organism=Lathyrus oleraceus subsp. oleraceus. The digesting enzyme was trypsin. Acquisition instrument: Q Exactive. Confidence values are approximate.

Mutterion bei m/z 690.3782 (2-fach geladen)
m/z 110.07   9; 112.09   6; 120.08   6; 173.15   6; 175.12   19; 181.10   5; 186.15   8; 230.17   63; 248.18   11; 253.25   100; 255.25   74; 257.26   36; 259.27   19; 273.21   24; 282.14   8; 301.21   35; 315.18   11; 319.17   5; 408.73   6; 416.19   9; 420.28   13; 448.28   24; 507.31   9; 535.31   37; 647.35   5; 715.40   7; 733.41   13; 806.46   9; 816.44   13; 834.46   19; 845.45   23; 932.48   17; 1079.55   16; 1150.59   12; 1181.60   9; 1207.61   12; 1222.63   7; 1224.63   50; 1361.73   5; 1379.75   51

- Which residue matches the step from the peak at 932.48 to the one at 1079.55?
  For a gap of 147.07, the match is phenylalanine (F), with residue mass 147.07.

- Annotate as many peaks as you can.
  175.12 (y1 +R), 319.17 (y3 +SG), 647.35 (y6 +TIN), 845.45 (y8 +PT), 932.48 (y9 +S), 1079.55 (y10 +F), 301.21 (b1 +[TMT6plex]-A), 448.28 (b2 +F), 535.31 (b3 +S), 733.41 (b5 +PT), 834.46 (b6 +T), 416.19 (y4-17), 715.40 (b5-18), 816.44 (b6-18), 273.21 (a1), 420.28 (a2), 507.31 (a3), 806.46 (a6), 1379.75 (prec), 112.09 (imm. R-17), 120.08 (imm. F), 230.17 (intact tag)

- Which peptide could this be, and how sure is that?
  [TMT6plex]-AFSPTTINSGR
P(correct): 0.99